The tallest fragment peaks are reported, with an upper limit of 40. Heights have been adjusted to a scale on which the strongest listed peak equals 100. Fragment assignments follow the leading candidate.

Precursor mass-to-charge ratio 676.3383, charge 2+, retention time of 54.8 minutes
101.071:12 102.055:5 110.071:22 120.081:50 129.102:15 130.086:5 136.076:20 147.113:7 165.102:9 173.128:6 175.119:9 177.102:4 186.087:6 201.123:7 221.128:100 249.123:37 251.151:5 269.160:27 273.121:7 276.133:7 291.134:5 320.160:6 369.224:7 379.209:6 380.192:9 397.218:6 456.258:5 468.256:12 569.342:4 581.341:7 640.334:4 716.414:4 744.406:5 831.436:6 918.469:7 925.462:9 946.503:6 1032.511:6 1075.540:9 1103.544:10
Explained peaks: 101.07 immonium Q | 110.07 immonium H | 120.08 immonium F | 136.08 immonium Y | 186.09 internal-AN | 221.13 a2 | 249.12 b2 | 251.15 y2-18 | 269.16 y2 | 273.12 internal-ANS | 320.16 b3 | 379.21 y3-18 | 380.19 y3-17 | 397.22 y3 | 468.26 y4 | 581.34 y5 | 744.41 y6 | 831.44 y7 | 918.47 y8 | 1032.51 y9 | 1103.54 y10
Possible peptides:
1. TFANSSYLAQHI (confidence 99%)
Chemical formula: C61H90N16O19 | Precursor error: +3.9 ppm | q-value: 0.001 | Protein: Zinc finger protein 384 (ZNF384, Q8TF68) | Residues: 264-275 | Species: Homo sapiens | Precursor neutral mass: 1350.662 Da | Cleavage: one end was not made by the enzyme

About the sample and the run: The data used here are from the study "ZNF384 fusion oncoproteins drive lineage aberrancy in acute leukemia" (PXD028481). Sample organism: Homo sapiens. The digestion used trypsin. For these measurements the instrument was Q Exactive and fragmentation was done by HCD.